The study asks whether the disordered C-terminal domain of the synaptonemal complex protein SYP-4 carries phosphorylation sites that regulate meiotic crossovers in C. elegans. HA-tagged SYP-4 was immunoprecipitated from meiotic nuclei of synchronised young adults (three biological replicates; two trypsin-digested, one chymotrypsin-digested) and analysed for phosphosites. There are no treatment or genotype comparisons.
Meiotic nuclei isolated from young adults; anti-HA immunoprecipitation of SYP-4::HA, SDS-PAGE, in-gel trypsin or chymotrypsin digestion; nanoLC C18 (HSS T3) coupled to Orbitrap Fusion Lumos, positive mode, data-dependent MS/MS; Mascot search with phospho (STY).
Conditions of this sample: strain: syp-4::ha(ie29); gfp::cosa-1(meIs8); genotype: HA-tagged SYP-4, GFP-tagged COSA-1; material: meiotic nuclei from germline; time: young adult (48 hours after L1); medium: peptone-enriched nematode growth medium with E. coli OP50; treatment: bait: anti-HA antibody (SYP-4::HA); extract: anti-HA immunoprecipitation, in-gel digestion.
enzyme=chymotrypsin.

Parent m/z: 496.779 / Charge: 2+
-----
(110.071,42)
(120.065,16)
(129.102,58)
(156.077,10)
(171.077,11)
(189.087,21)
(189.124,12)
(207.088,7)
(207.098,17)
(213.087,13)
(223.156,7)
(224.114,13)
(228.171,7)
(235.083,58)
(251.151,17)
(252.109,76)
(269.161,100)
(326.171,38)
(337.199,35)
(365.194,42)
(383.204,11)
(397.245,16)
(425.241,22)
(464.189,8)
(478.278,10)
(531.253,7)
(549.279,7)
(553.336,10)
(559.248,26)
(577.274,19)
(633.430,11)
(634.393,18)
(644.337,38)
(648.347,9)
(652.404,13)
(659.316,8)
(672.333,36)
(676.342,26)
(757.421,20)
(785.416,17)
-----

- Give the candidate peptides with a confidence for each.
  NHPDLVKVA
Conf.: 99%

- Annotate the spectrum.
  189.12: y2, 252.11: b2, 464.19: b4, 577.27: b5, 676.34: b6, 235.08: b2-NH3, 659.32: b6-NH3, 224.11: a2, 549.28: a5, 648.35: a6, 326.17: internal PDL, 425.24: internal PDLV, 553.34: internal PDLVK, 652.40: internal PDLVKV, 110.07: immonium H

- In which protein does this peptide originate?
  Probable 4-aminobutyrate aminotransferase, mitochondrial (gta-1, Q21217), residues 92 to 100.

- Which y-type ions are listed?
  y2.